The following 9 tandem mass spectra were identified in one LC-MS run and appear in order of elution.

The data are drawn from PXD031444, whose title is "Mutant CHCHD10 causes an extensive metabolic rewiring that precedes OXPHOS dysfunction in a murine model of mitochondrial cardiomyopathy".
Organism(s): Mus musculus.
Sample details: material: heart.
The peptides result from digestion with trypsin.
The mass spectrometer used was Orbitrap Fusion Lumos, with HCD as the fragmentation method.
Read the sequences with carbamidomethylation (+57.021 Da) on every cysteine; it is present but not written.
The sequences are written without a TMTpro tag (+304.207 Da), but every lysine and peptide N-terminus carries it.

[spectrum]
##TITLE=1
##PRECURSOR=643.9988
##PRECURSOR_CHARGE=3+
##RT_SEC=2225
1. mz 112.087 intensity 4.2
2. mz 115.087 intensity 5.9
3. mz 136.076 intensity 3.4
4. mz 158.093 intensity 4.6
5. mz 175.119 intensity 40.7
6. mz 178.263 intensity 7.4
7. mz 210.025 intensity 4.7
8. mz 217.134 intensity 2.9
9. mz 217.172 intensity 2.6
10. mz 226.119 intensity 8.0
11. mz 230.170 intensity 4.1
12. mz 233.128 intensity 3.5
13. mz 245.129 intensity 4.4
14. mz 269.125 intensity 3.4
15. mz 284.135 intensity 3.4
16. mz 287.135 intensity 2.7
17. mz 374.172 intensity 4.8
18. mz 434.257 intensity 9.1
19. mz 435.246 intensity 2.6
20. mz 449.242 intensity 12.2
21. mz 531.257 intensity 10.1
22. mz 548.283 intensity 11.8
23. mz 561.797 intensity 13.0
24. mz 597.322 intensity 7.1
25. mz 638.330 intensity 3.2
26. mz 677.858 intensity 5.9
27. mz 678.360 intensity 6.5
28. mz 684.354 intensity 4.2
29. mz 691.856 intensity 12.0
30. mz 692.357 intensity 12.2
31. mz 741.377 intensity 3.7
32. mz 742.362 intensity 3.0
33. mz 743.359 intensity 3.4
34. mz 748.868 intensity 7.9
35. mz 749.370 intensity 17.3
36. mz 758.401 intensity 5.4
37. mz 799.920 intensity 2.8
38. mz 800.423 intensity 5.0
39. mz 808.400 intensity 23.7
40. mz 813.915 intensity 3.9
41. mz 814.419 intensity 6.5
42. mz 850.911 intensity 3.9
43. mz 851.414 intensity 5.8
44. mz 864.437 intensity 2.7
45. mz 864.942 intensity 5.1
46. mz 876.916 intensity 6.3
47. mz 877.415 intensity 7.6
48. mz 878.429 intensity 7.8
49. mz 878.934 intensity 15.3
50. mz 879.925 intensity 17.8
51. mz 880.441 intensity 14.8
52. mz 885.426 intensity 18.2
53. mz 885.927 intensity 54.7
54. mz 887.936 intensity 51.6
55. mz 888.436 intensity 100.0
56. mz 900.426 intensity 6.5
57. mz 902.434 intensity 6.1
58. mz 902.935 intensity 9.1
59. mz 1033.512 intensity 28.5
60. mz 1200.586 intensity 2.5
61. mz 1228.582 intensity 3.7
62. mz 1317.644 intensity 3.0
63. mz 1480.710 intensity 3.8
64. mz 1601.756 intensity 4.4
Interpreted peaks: y1 +R at 175.119; y3++ +FE at 226.119; y4 +P at 548.283; y6 +PY at 808.400; y8 +PQ at 1033.512; y12++ at 748.868; b1 +E at 434.257; b2 +Y at 597.322; b3 +S at 684.354; b4 +G at 741.377; b5++ +R at 449.242; b7++ +PQ at 561.797; b9++ +PY at 691.856; b11++ +PF at 813.915; y1-NH3 at 158.093; y2-NH3 at 287.135; y4-NH3 at 531.257; internal PFE at 374.172; imm R-NH3 at 112.087; imm Y at 136.076; b9++ 13C at 692.357; b11++ 13C at 814.419
Peptide call: EYSGRPQPYPFER, high
PTMs: only the fixed ones
Bonds covered: 10 of 12

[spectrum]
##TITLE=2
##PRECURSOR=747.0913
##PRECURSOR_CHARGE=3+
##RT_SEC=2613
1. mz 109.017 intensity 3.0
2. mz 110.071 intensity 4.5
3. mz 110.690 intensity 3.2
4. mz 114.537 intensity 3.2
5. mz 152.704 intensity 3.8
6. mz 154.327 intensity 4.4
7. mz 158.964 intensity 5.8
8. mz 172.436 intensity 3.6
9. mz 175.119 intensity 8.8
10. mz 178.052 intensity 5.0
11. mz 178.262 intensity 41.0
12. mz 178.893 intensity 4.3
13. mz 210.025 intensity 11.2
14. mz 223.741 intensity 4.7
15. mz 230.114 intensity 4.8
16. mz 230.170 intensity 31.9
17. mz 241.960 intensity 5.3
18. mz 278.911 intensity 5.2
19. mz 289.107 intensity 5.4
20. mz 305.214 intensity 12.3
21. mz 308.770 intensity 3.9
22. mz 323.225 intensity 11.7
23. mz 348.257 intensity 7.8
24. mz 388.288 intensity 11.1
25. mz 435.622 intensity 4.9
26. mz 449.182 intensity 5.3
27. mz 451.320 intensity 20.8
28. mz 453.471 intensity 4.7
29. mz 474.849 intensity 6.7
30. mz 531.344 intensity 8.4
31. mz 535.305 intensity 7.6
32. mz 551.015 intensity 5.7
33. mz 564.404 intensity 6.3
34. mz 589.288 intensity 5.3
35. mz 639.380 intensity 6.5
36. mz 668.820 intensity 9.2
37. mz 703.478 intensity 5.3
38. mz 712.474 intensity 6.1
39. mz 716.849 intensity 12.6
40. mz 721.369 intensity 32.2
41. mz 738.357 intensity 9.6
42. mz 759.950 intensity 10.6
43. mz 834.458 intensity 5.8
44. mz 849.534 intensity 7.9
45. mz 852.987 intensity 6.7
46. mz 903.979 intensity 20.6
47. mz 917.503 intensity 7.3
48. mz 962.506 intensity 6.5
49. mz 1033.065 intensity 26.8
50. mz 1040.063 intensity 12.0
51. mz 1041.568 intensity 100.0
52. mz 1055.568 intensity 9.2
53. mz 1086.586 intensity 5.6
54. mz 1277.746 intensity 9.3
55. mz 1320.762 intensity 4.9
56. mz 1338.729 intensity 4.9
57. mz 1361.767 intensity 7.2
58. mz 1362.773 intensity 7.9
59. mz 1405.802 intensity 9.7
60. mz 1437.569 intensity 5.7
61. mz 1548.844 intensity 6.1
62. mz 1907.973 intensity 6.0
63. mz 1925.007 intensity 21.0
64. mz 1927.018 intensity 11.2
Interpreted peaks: y1 +K at 451.320; y6++ at 531.344; y8 +SE at 1277.746; y8++ at 639.380; y9 +Q at 1405.802; y10++ +L at 759.950; y12++ +AD at 852.987; y13++ +E at 917.503; b2 +TE at 535.305; b4 +AD at 721.369; b5 +L at 834.458; b6 +Q at 962.506; y3-NH3 at 703.478; cleaved tag at 305.214
Peptide call: TEADLQSENQVLRK, high
PTMs: only the fixed ones
Bonds covered: 7 of 13

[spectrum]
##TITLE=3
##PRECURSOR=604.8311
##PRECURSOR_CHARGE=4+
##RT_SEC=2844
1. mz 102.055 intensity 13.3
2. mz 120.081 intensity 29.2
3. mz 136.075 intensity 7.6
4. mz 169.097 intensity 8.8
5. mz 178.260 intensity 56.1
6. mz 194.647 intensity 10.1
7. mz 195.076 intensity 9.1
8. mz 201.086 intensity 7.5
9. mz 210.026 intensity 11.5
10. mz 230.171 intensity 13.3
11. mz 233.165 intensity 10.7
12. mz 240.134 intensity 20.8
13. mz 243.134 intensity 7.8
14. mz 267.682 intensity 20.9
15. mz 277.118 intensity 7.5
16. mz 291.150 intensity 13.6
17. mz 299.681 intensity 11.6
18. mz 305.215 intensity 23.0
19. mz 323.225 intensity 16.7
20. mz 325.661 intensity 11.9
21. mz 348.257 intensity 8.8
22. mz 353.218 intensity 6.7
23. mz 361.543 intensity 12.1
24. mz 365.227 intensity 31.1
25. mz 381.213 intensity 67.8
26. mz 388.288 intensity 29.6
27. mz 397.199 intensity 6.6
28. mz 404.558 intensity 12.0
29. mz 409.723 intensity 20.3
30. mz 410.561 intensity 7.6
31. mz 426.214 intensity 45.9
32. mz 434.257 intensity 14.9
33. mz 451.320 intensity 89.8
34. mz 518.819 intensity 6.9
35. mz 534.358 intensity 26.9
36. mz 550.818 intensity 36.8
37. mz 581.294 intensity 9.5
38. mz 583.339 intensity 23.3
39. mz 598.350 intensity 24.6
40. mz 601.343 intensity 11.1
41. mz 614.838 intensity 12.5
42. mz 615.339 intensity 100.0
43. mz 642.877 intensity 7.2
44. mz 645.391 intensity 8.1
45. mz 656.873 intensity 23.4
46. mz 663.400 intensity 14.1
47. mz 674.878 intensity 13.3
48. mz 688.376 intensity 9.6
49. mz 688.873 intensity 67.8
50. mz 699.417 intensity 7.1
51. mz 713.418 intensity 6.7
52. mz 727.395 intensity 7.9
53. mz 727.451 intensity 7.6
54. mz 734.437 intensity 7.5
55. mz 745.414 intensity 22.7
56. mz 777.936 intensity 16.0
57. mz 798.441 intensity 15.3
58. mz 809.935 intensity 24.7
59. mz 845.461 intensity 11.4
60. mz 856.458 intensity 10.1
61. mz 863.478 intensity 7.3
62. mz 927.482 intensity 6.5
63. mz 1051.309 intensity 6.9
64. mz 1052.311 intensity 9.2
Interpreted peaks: y1 +K at 451.320; y2 +M[Oxidation] at 598.350; y2++ at 299.681; y3 +E at 727.395; y4 +A at 798.441; y5 +E at 927.482; b1 +E at 434.257; b2 +M[Oxidation] at 581.294; b4++ +SK at 550.818; b5++ +E at 615.339; b6++ +F at 688.873; b7++ +I at 745.414; b8++ +E at 809.935; b9++ +A at 845.461; y2-CH4SO at 534.358; y2-CH4SO++ at 267.682; y3-CH4SO at 663.400; y4-CH4SO at 734.437; y5-CH4SO at 863.478; imm E at 102.055; imm F at 120.081; cleaved tag at 305.215
Peptide call: EM[Oxidation]SKEFIEAEM[Oxidation]K, high
PTMs: oxidation on M2 and oxidation on M11
Bonds covered: 10 of 11

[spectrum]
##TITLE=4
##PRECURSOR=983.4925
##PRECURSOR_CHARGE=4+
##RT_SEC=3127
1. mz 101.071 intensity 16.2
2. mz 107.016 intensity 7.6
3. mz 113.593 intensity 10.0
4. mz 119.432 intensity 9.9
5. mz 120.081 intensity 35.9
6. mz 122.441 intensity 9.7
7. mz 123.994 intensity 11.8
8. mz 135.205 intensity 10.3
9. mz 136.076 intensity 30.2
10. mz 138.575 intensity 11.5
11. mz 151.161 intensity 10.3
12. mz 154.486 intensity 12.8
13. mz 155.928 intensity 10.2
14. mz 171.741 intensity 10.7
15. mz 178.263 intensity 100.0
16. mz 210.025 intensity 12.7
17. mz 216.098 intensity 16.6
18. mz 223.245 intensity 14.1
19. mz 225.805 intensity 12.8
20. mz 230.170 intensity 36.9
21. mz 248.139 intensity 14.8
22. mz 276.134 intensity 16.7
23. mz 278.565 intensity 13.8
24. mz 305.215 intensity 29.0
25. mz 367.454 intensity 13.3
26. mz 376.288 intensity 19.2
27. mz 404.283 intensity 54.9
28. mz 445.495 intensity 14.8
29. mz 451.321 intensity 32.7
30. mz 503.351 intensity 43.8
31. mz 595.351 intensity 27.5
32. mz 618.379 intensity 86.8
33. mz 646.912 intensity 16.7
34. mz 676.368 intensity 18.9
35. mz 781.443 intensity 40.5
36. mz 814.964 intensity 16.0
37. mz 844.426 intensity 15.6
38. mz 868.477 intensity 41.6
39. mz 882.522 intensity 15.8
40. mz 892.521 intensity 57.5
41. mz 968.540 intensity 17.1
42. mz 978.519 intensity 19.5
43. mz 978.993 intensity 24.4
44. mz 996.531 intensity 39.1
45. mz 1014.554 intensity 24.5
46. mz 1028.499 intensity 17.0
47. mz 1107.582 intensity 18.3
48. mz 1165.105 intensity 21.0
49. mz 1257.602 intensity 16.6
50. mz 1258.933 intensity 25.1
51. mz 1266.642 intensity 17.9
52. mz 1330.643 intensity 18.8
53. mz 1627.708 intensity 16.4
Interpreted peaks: y1 +K at 451.321; y7++ at 646.912; y11++ at 892.521; y11+++ at 595.351; y13++ +ED at 1014.554; y15++ +AD at 1107.582; y16++ +D at 1165.105; y18+++ +SD at 844.426; y19++ +E at 1330.643; b1 +V at 404.283; b2 +V at 503.351; b3 +D at 618.379; b4 +Y at 781.443; b5 +S at 868.477; b6 +Q at 996.531; b6-H2O at 978.519; a1 at 376.288; a6 at 968.540; precursor-H2O++++ at 978.993; internal SQ at 216.098; internal QF-CO at 248.139; internal QF at 276.134; imm Q at 101.071; imm F at 120.081; imm Y at 136.076; cleaved tag at 305.215
Peptide call: VVDYSQFQESDDADEDYGRDSGPPAKK, high
PTMs: only the fixed ones
Bonds covered: 14 of 26

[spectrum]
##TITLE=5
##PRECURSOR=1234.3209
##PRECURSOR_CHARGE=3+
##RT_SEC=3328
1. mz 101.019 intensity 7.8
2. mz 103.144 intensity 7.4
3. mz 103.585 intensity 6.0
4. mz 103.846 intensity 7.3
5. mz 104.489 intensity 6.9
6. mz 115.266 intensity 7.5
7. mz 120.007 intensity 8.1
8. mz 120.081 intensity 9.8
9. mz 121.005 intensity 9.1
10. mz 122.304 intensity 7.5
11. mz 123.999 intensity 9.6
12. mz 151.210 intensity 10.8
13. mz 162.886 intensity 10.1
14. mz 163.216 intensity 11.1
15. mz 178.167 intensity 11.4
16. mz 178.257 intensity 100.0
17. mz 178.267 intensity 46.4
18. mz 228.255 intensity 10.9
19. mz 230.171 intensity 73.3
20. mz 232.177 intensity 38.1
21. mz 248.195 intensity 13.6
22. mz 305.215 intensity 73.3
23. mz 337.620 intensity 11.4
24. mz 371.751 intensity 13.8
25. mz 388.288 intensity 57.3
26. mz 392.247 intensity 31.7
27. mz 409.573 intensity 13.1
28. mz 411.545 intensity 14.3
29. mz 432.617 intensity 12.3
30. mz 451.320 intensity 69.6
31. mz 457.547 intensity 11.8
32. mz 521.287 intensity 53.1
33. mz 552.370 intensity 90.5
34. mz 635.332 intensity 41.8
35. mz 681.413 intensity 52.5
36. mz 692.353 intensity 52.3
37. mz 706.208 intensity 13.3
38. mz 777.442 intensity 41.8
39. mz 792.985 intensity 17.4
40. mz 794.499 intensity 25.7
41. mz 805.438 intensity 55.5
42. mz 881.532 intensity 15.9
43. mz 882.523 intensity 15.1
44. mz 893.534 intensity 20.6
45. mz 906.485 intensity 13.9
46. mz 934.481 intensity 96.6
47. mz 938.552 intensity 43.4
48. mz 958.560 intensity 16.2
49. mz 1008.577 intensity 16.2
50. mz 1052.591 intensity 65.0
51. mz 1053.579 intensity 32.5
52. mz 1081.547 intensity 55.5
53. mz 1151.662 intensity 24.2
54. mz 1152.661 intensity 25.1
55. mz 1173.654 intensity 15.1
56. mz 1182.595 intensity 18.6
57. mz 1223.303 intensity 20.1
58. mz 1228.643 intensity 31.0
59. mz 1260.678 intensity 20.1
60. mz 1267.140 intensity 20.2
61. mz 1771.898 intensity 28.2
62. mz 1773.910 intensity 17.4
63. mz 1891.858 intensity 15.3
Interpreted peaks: y1 +K at 451.320; y2 +T at 552.370; y3 +E at 681.413; y4 +L at 794.499; y5 +S at 881.532; y6 +G at 938.552; y7 +N at 1052.591; y8 +V at 1151.662; y11++ +TTK at 893.534; y13++ +TE at 1008.577; b1 +S at 392.247; b2 +E at 521.287; b3 +N at 635.332; b4 +G at 692.353; b5 +L at 805.438; b6 +E at 934.481; b7 +F at 1081.547; b8 +T at 1182.595; b19-NH3++ at 1267.140; a5 at 777.442; a6 at 906.485; precursor-NH3+++ at 1228.643; imm F at 120.081; cleaved tag at 305.215; y8 13C at 1152.661
Peptide call: SENGLEFTSSGSANTETTKVNGSLETK, high
PTMs: only the fixed ones
Bonds covered: 18 of 26

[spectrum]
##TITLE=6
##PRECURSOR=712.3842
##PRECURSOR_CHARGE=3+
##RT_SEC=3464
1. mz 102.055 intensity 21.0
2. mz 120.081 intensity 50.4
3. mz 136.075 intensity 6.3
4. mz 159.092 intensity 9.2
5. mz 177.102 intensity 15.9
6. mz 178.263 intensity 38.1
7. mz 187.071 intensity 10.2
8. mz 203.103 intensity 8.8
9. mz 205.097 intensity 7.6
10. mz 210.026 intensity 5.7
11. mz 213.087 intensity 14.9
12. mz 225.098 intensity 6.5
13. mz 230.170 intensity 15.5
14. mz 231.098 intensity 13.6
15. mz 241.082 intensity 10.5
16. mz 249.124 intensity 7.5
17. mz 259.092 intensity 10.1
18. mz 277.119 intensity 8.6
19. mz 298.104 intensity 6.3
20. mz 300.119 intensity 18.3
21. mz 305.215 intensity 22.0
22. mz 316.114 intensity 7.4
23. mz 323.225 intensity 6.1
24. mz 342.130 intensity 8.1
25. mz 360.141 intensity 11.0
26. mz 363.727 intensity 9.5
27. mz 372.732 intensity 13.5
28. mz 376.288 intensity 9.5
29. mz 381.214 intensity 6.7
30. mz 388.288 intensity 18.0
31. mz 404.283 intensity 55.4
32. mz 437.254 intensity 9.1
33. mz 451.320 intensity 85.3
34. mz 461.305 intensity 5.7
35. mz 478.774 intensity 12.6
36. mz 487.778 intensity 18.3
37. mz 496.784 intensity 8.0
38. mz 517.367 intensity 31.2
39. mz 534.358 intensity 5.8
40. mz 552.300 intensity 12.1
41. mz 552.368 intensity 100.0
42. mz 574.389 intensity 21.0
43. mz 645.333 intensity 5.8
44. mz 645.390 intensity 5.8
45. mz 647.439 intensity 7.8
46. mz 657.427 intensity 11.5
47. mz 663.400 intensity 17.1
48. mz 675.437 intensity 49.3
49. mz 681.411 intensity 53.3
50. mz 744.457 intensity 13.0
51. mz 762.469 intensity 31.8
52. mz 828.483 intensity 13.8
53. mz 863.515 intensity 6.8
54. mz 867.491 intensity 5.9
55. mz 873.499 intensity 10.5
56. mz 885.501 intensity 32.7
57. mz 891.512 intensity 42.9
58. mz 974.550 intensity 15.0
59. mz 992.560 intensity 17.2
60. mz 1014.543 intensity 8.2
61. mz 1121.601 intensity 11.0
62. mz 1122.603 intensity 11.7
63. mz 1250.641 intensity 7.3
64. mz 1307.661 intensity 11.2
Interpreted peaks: y1 +K at 451.320; y2 +T at 552.368; y3 +E at 681.411; y4 +F at 828.483; y5 +G at 885.501; y6 +E at 1014.543; b1 +V at 404.283; b2 +L at 517.367; b3 +G at 574.389; b4 +T at 675.437; b5 +S at 762.469; b6 +E at 891.512; b7 +T at 992.560; b8 +E at 1121.601; b9 +E at 1250.641; b10 +G at 1307.661; y2-H2O at 534.358; y3-H2O at 663.400; y5-H2O at 867.491; b4-H2O at 657.427; b5-H2O at 744.457; b6-H2O at 873.499; b7-H2O at 974.550; a1 at 376.288; a4 at 647.439; a6 at 863.515; internal GF-CO at 177.102; internal EG at 187.071; internal ET-CO at 203.103; internal GF at 205.097; internal ET-H2O at 213.087; internal ET at 231.098; internal EE-H2O at 241.082; internal FE-CO at 249.124; internal EE at 259.092; internal FE at 277.119; internal EEG-H2O at 298.104; internal EEG at 316.114; internal ETE-H2O at 342.130; internal ETE at 360.141; imm E at 102.055; imm F at 120.081; cleaved tag at 305.215; b8 13C at 1122.603
Peptide call: VLGTSETEEGFETK, high
PTMs: only the fixed ones
Bonds covered: 13 of 13

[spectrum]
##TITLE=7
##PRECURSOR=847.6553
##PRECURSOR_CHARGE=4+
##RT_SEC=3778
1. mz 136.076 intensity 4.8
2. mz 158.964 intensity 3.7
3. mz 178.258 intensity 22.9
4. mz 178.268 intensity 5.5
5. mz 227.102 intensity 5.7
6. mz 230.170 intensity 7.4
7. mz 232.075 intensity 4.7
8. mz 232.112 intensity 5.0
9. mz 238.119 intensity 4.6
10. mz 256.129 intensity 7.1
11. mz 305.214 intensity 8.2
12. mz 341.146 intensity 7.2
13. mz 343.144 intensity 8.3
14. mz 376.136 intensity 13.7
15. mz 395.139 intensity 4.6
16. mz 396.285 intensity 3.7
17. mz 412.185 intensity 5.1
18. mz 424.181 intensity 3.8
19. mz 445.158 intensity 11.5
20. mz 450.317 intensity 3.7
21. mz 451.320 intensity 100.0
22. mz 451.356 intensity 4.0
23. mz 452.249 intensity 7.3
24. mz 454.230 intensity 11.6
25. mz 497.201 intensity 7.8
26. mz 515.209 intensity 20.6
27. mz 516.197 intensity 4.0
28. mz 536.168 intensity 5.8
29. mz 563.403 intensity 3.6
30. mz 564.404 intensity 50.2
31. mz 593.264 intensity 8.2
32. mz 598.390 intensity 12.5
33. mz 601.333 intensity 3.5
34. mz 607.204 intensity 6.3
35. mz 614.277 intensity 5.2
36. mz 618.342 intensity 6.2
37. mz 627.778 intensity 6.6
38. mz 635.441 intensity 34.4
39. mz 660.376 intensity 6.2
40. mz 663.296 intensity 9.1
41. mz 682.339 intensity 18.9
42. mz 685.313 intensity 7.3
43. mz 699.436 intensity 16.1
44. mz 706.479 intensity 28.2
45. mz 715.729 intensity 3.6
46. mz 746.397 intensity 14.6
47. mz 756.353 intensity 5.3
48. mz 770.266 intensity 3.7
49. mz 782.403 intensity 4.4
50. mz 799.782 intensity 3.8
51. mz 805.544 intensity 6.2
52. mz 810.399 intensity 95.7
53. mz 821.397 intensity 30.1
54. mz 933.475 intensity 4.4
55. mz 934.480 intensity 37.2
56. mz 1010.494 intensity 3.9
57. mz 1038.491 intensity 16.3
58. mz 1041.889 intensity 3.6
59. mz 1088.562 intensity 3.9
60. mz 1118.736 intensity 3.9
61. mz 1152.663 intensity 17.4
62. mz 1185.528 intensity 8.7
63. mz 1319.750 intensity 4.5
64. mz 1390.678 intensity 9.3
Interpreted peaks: y1 +K at 451.320; y2 +I at 564.404; y3 +A at 635.441; y4 +A at 706.479; y5 +V at 805.544; y11 at 1319.750; y11++ at 660.376; b1 +M[Oxidation] at 452.249; b3 +TE at 682.339; b4 +Q at 810.399; b6 +PM at 1038.491; b7 +M[Oxidation] at 1185.528; b3-CH4SO at 618.342; b4-CH4SO at 746.397; a4 at 782.403; a6 at 1010.494; internal EP at 227.102; internal CA at 232.075; internal PSA-H2O at 238.119; internal PSA at 256.129; internal PMM[Oxidation] at 376.136; internal CAY at 395.139; internal PSAGSD at 515.209; internal PMM[Oxidation]C at 536.168; internal PMM[Oxidation]CA at 607.204; internal PMM[Oxidation]CAY at 770.266; imm Y at 136.076; cleaved tag at 305.214
Peptide call: M[Oxidation]TEQPMM[Oxidation]CAYCVTEPSAGSDVAAIK, fairly high
PTMs: oxidation on M1 and oxidation on M7
Bonds covered: 11 of 24
Another precursor seems to contribute: SQDADLPGSSGAPENLTFK (3+), giving y2 at 598.390; y3 at 699.436; b5 at 821.397; b6 at 934.480; y7 at 1152.663; b12 at 1390.678

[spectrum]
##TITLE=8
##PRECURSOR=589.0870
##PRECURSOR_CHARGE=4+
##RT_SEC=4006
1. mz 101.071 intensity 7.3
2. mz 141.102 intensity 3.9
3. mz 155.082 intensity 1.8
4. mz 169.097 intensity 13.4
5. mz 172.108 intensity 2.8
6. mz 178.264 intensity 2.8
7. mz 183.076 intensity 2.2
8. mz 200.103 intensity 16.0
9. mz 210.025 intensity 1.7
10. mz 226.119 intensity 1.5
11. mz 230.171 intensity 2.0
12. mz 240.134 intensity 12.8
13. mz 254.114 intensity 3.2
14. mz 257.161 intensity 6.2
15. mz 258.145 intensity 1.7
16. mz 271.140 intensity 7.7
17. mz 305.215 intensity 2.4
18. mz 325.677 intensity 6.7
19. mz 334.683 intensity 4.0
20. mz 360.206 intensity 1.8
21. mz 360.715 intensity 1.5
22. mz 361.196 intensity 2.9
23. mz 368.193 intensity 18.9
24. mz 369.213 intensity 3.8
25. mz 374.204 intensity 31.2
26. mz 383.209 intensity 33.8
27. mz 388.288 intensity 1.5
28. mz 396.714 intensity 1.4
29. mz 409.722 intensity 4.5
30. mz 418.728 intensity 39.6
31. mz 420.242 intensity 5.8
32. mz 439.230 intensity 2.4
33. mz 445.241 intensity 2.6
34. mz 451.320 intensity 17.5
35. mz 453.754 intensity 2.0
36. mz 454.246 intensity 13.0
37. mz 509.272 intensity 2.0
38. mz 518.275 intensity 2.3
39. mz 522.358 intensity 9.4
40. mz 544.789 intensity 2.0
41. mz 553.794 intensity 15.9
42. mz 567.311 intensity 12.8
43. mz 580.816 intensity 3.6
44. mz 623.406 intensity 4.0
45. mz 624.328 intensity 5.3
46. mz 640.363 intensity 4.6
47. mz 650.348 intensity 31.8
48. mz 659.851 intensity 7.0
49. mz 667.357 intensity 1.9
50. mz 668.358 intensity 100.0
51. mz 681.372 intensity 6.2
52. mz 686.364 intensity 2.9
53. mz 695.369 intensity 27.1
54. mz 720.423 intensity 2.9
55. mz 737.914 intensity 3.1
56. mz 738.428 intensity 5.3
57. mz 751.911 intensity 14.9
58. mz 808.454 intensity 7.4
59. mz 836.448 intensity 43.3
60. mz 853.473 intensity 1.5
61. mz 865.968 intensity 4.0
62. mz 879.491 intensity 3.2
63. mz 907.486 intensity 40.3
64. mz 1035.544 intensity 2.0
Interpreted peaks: y1 +K at 451.320; y2 +A at 522.358; y3 +T at 623.406; y4 +D at 738.428; b7++ at 580.816; b9++ +AS at 659.851; b10++ +A at 695.369; b11++ +I at 751.911; b12++ +L at 808.454; b13++ +D at 865.968; y4-H2O at 720.423; y4-H2O++ at 360.715; b10-H2O++ at 686.364; b14-H2O++ at 907.486; imm Q at 101.071; cleaved tag at 305.215
Peptide call: QEVDRLDASAILDTAK, high
PTMs: only the fixed ones
Bonds covered: 8 of 15

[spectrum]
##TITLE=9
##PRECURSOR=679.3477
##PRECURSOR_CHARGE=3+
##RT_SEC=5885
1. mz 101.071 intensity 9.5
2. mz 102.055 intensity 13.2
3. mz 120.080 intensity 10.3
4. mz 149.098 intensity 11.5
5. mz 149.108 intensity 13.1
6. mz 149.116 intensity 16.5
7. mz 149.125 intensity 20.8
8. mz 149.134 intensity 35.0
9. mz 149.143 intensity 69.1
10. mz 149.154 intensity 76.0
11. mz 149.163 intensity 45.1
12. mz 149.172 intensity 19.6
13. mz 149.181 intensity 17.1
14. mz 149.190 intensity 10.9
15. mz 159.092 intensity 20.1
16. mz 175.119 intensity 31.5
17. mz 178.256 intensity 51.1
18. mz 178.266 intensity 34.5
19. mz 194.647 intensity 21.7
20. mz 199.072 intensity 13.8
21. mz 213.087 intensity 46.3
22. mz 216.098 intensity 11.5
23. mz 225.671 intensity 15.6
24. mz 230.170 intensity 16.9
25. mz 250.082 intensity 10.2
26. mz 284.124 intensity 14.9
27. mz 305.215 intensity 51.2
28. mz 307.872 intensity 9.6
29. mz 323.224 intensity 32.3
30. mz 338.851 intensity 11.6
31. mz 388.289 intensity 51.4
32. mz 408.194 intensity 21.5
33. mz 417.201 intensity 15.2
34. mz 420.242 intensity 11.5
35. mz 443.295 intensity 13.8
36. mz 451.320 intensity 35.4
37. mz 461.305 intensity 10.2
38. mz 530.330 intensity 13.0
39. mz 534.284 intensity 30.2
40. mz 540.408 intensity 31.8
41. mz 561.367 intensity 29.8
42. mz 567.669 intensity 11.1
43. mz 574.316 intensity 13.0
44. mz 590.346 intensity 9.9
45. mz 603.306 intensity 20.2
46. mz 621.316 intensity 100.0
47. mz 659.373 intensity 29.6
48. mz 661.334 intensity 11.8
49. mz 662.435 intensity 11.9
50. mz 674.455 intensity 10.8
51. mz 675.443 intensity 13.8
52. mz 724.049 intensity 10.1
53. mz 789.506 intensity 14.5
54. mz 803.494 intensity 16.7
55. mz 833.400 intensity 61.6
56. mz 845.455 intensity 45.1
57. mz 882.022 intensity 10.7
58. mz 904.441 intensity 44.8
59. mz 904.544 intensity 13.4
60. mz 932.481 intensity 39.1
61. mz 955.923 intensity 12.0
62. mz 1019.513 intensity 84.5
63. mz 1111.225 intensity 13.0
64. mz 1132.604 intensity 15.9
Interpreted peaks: y1 +R at 175.119; y4 +ELL at 530.330; y5 +E at 659.373; y6 +W at 845.455; y7 +S at 932.481; y8 +S at 1019.513; y9 +L at 1132.604; b1 +D at 420.242; b2 +N at 534.284; b3 +S at 621.316; b5 +PD at 833.400; b6 +A at 904.441; b3-H2O at 603.306; internal PDA at 284.124; imm E at 102.055; imm W at 159.092; cleaved tag at 305.215
Peptide call: DNSPDALSSWEELLR, high
PTMs: only the fixed ones
Bonds covered: 11 of 14